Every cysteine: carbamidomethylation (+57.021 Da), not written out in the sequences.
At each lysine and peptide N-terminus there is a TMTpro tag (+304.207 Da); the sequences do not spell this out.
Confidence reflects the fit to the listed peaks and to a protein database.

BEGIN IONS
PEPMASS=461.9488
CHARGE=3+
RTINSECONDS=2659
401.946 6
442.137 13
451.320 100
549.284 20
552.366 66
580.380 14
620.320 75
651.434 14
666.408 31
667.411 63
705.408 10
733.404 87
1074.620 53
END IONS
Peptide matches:
1. EDALVTK	0.99
Error: -1.5 ppm
Share of listed intensity explained: 67%
Protein's organism: Homo sapiens
Residues whose order the peaks leave open: E1-D2
Assigned peaks:
451.320  y(1)
552.366  y(2)
651.434  y(3)
549.284  b(2)
620.320  b(3)
733.404  b(4)
705.408  a(4)

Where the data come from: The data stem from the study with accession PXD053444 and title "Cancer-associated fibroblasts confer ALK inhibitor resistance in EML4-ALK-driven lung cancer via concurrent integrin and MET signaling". Sample organism: Homo sapiens. The proteins were cleaved with trypsin. Data were collected on Q Exactive.